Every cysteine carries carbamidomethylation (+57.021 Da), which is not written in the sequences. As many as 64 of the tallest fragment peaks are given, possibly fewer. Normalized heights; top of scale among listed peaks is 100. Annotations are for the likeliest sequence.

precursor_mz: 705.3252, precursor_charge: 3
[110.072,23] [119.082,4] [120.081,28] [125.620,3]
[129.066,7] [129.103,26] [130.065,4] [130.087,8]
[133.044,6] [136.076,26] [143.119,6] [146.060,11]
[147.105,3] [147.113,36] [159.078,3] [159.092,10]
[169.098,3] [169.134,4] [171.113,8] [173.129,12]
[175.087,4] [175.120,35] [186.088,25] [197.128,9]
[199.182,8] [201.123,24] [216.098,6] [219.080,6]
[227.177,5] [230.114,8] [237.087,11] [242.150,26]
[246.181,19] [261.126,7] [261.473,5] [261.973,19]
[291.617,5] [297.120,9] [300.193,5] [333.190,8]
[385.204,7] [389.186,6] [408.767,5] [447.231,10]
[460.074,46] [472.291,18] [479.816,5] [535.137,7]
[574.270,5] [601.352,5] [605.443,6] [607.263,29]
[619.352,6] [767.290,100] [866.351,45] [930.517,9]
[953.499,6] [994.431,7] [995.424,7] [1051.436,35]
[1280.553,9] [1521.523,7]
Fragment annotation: 175.120 y1 +R | 333.190 y3 +GT | 447.231 y4 +N | 607.263 y5 +C | 767.290 y6 +C | 866.351 y7 +V | 994.431 y8 +Q | 1051.436 y9 +G | 1280.553 y11 +TQ | 129.066 b2 +GA | 242.150 b3 +L | 389.186 b4 +M[Oxidation] | 574.270 b6 +AN | 159.078 int. GT | 186.088 int. AN | 219.080 int. M[Oxidation]A | 230.114 int. TQ | 261.126 int. LM[Oxidation] | 120.081 F immonium | 133.044 C(cam) immonium
Possible identities:
* GALM[Oxidation]ANFLTQGQVCCNGTR, secure, 99%
Monoisotopic mass: 2112.9503 Da
Precursor error: +1.6 ppm
Source protein: 4-trimethylaminobutyraldehyde dehydrogenase (ALDH9A1, P49189)
Residues the ladder does not order: G1-A2, A5-N6, F7-L8, T9-Q10, G17-T18

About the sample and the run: The sample analysed here came from Homo sapiens. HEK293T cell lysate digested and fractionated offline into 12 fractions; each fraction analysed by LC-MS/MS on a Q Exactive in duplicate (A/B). Sample details: strain: HEK293T; material: cells; method: Q Exactive, data-dependent MS/MS. The enzyme used for digestion was trypsin. Fragmentation type: HCD.